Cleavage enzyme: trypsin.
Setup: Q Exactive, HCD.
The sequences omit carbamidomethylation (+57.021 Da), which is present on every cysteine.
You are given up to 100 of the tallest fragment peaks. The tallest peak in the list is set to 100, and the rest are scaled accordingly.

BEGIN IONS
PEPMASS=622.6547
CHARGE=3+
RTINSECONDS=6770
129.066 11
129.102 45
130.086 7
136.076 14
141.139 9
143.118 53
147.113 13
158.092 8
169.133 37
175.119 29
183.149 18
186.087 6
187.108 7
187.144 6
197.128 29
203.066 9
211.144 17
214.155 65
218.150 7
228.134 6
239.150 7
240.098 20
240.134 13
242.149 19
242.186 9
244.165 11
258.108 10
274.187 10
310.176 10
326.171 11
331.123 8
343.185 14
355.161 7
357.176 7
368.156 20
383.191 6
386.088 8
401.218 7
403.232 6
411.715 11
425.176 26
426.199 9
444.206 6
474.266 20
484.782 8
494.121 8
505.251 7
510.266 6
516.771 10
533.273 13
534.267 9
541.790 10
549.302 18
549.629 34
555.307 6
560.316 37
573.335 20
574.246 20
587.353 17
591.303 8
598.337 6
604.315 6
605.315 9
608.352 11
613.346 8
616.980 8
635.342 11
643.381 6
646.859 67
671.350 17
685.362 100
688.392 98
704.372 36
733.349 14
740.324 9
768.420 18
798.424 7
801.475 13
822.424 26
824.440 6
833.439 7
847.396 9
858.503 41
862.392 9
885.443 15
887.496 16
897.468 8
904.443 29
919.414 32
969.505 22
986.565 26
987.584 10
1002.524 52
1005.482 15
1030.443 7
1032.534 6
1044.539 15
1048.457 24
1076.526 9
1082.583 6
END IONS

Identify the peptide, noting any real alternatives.
1. SDQKDPLLFHPNEVAR (confident, 99%)

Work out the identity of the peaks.
y1-NH3 at 158.092; y1 at 175.119; b2 at 203.066; DPL internal at 326.171; b3 at 331.123; y6++ at 343.185; y7++ at 411.715; y4 at 474.266; y9-NH3++ at 533.273; y9++ at 541.790; b5 at 574.246; b10++ at 591.303; y10++ at 598.337; PLLFH internal at 608.352; prec-NH3+++ at 616.980; y11++ at 646.859; y6 at 685.362; y12++ at 704.372; y13++ at 768.420; y7 at 822.424; b8 at 897.468; b9 at 1044.539; y9 at 1082.583
Probably co-isolated: EQQGITLAEVR/2 at m/z 622.34, with b2 at 258.108; y2 at 274.187; y3 at 403.232; y5 at 587.353; y8 at 858.503; y9 at 986.565